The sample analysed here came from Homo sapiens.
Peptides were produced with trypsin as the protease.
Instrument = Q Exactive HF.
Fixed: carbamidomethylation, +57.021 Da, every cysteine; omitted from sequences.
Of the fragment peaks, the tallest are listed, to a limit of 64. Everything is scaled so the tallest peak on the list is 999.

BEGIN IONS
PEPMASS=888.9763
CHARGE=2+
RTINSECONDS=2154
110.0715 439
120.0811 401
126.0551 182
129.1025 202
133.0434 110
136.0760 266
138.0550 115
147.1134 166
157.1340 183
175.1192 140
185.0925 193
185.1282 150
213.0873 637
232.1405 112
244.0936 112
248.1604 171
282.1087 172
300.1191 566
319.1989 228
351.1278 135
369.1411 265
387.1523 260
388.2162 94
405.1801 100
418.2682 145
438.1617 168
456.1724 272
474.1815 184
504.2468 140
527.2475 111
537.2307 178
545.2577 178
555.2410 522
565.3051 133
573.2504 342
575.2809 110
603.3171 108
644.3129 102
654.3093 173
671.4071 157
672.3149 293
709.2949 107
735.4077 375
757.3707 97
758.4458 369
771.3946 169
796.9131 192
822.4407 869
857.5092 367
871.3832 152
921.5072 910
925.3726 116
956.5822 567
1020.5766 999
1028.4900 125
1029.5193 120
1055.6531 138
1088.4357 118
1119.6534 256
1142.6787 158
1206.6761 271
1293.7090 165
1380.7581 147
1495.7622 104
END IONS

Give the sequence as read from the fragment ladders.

The precursor has m/z 888.9763 and charge 2+, which gives a neutral mass of 1775.938 Da.

Start at 19.018 (water plus a proton) and follow the y series from the C-terminus:
y1 147.1134: +128.0956 = K
y2 248.1604: +101.0470 = T
y3 319.1989: +71.0385 = A
y4 418.2682: +99.0693 = V
y5 565.3051: +147.0369 = M(+15.99)
y7 735.4077: +170.1026 = a gap that may be A + V, or G + L/I (this step gives no order)
y8 822.4407: +87.0330 = S
y9 921.5072: +99.0665 = V
y10 1020.5766: +99.0694 = V
y11 1119.6534: +99.0768 = V
y12 1206.6761: +87.0227 = S
y13 1293.7090: +87.0329 = S
y14 1380.7581: +87.0491 = S
MH+ exceeds the last y ion by 396.19, corresponding to unidentified residues

Reading the b ions from the N-terminus, with a proton (1.007) as the start:
b2 185.1282: +184.1209 = a gap that may be A + L/I (this step gives no order)
b(n) 757.3707: +572.2425 = unidentified residues

Across the two ladders, b 185.1282 to the complement of y 1380.7581: 212.07 = a gap that may be D + P (this step gives no order)

Together the steps give [184.1209 Da][212.07 Da]SSSVVVS[170.1026 Da]M(+15.99)VATK, with each open stretch written as its mass.

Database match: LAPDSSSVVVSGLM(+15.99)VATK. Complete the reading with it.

LA weighs 184.121, for the gap of 184.1209.
PD weighs 212.080, for the gap of 212.07.
GL weighs 170.106, for the gap of 170.1026.
Whole peptide: calculated 1775.934 Da, measured 1775.938.

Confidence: 99%
Ions assigned: y10 1020.5766 | y9 921.5072 | y8 822.4407 | y10-CH4SO 956.5822 | internal-PDS 300.1191 | y7 735.4077 | y8-CH4SO 758.4458 | y9-CH4SO 857.5092 | internal-PDSSSV 573.2504 | y12 1206.6761 | internal-PDSS 387.1523 | y11 1119.6534 | y3 319.1989 | y1-H2O 129.1025 | y16 2+ 796.9131 | internal-PDSSS 474.1815 | a2 157.1340 | internal-PDS-H2O 282.1087 | y2 248.1604 | y1 147.1134 | y13 1293.7090 | y12-CH4SO 1142.6787 | y7-CH4SO 671.4071 | b2 185.1282 | y14 1380.7581 | y4 418.2682 | y11-CH4SO 1055.6531 | y5 565.3051 | y15 1495.7622 | internal-SGLM(+15.99) 405.1801 | b8 757.3707